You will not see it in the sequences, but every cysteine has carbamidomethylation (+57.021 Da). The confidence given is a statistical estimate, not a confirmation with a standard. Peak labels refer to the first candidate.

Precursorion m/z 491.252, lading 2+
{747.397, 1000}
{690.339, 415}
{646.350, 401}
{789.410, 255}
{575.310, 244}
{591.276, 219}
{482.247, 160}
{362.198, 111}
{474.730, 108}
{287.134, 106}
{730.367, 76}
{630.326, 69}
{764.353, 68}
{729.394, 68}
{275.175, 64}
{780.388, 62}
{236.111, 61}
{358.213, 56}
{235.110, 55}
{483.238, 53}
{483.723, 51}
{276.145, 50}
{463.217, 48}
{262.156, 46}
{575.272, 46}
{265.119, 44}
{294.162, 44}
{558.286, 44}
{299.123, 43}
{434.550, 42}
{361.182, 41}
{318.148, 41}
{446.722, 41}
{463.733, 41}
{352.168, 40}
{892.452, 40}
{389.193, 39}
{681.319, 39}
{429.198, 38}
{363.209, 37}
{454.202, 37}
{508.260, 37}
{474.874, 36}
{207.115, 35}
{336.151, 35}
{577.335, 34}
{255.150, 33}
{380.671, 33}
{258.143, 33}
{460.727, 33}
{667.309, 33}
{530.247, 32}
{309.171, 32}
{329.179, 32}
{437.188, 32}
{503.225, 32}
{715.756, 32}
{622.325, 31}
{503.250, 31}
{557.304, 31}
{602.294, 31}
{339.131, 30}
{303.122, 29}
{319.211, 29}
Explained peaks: 275.175 y2; 362.198 y3; 575.310 y5; 646.350 y6; 747.397 y7; 235.110 b2; 336.151 b3; 258.143 y2-NH3; 557.304 y5-H2O; 558.286 y5-NH3; 729.394 y7-H2O; 730.367 y7-NH3; 892.452 y8-H2O; 446.722 y8-H2O^2; 318.148 b3-H2O; 503.225 b5-H2O; 602.294 b6-H2O; 207.115 a2; 482.247 prec-H2O^2; 265.119 internal YT; 287.134 internal TAN
Peptide: AYTANVSQK - 99%
Mods: none | Theoretical neutral mass: 980.4927 Da | Residues whose order the peaks leave open: A1-Y2, N5-V6, Q8-K9

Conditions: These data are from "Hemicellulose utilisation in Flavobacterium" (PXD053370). The sample material stems from Flavobacterium sp. F52. Cleaved with trypsin. The spectra were recorded on Orbitrap Fusion.